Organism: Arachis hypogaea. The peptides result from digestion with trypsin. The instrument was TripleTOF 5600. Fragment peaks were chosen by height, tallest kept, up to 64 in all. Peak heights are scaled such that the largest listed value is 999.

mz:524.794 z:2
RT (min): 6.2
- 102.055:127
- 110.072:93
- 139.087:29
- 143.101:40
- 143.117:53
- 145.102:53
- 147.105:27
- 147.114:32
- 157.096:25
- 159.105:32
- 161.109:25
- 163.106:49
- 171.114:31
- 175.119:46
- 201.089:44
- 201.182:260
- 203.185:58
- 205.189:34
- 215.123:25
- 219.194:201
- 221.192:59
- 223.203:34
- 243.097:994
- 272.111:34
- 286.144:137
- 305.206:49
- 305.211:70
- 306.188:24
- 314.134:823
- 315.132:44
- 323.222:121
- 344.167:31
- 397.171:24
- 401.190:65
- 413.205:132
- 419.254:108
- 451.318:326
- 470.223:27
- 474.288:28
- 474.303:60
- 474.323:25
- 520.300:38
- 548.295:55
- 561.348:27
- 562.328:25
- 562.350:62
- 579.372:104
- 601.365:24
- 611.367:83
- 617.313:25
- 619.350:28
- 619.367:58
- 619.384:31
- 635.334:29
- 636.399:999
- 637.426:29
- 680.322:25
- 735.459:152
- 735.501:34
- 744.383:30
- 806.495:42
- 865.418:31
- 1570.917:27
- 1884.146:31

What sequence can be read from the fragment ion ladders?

In neutral form, the 2+ precursor at m/z 524.794 has a mass of 1047.573 Da.

y ladder (C-terminus first), start = water + proton (19.018):
y1 451.318: +432.300 = K(+304.21)
y2 579.372: +128.054 = Q
y3 636.399: +57.027 = G
y4 735.459: +99.060 = V
y5 806.495: +71.036 = A
The last y ion falls 242.09 short of MH+, which corresponds to a gap that may be N + Q (this step gives no order)

b-ion ladder, read starting at the N-terminus, from a single proton (1.007):
b2 243.097: +242.090 = a gap that may be N + Q (this step gives no order)
b3 314.134: +71.037 = A
b4 413.205: +99.071 = V
b5 470.223: +57.018 = G
Remaining mass between the last b ion and MH+ - H2O: 560.35 = a gap that may be K(+304.21) + Q (this step gives no order)

These steps get as far as {242.090}AVGQK(itraq8), leaving the gaps open.

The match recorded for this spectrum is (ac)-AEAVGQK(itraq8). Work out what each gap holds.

The gap of 242.090 is (ac)-AE, calculated 242.090.
Peptide mass: 1047.587 Da (calculated).

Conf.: 0.99
Marked peaks: 102.055: Imm-E, 143.117: int. AV-CO, 157.096: int. VG, 171.114: int. AV, 201.089: int. EA, 243.097: b2, 286.144: a3, 305.211: whole tag, 314.134: b3, 413.205: b4, 451.318: y1, 470.223: b5, 562.350: y2-NH3, 579.372: y2, 619.367: y3-NH3, 636.399: y3, 735.459: y4, 806.495: y5